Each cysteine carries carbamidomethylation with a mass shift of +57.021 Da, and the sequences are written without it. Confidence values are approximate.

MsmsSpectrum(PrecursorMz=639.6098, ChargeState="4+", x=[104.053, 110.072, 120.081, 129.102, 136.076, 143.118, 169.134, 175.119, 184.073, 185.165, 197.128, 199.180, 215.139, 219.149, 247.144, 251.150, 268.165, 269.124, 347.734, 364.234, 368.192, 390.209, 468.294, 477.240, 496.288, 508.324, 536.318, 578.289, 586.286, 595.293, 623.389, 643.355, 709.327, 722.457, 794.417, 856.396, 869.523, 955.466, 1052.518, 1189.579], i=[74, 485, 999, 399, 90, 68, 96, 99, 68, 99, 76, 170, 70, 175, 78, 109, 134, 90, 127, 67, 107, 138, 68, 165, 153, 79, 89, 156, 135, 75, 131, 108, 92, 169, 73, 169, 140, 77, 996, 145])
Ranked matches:
* LLKPNGVFVATLLHPVFMTSGASR [0.99]
PTMs: none
Monoisotopic mass: 2554.4094 Da
Precursor error: +0.3 ppm
Share of listed intensity explained: 78%
Bond coverage: 13 of 23
Protein match: Methyltransferase type 11 domain-containing protein (NCU08183, Q7S4B0)
Location: 154-177
Residues whose order the peaks leave open: L1-G6, A10-L13, G21-S23
Fragment ions: 104.053: imm(M) | 110.072: imm(H) | 120.081: imm(F) | 169.134: b3-H2O++ | 175.119: y1 | 197.128: PV internal | 199.180: a2 | 215.139: TL internal | 219.149: VF-CO internal | 247.144: VF internal | 251.150: LH internal | 269.124: PNG internal | 364.234: LLH internal | 368.192: PNGV internal | 390.209: y4 | 477.240: y5 | 578.289: y6 | 586.286: y11-H2O++ | 595.293: y11++ | 623.389: b6 | 709.327: y7 | 722.457: b7 | 794.417: y15++ | 856.396: y8 | 869.523: b8 | 955.466: y9 | 1052.518: y10 | 1189.579: y11

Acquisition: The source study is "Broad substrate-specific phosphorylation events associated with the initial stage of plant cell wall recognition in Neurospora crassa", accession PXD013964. Taxonomy: Neurospora crassa. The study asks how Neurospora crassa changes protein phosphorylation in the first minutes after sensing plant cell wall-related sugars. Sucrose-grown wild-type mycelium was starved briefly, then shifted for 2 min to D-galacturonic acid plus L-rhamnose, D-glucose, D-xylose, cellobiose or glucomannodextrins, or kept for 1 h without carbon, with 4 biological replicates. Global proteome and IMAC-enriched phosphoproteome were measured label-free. Recorded for this sample: strain: FGSC 2489; genotype: wild type; medium: Vogel's salts, pre-grown on 2% sucrose; treatment: glucomannodextrins; dose: 2 mM; time: 2 minute. Digestion enzyme: trypsin. Instrument = Q Exactive.